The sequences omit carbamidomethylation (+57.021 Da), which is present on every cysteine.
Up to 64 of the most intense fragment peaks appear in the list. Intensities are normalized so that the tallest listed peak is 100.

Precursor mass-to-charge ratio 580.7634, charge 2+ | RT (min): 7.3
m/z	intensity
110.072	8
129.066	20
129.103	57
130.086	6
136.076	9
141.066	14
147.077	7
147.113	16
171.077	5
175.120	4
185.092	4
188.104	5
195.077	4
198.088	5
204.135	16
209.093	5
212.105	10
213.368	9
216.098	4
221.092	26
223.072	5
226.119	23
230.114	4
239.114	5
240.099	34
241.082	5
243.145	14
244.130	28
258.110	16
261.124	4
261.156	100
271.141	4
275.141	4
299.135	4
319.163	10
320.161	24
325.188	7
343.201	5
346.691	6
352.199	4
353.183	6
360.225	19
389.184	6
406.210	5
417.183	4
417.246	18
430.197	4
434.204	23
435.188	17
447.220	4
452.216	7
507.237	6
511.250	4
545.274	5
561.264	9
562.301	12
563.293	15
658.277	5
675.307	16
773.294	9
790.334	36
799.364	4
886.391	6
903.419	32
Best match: EQLDNNQDGK
Posterior probability: 99%
PTMs: none
Molecular formula: C45H73N15O21
Monoisotopic mass: 1159.5105 Da
Error: +1.5 ppm
Matched intensity: 37%
Bonds covered: 8 of 9
Observed mass: 1159.512 Da
Order not shown by the fragments: E1-Q2
What each peak is: y1 147.113, y2 204.135, y3 319.163, y4 447.220, y5 561.264, y6 675.307, y7 790.334, y8 903.419, y8(2+) 452.216, b2 258.110, y1-H2O 129.103, y1-NH3 130.086, y4-NH3 430.197, y6-NH3 658.277, y8-NH3 886.391, y9-H2O(2+) 507.237, b2-H2O 240.099, b2-NH3 241.082, b3-H2O 353.183, a2 230.114, a3 343.201

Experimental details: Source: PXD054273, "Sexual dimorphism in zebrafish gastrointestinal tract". The sample is from Danio rerio. Label-free proteomics of the zebrafish gastrointestinal tract to identify proteins underlying sexual dimorphism in digestion, absorption and drug metabolism. Recorded for this sample: material: gastrointestinal tract. Protease: trypsin. Spectra were acquired by HCD fragmentation; the instrument was Q Exactive HF.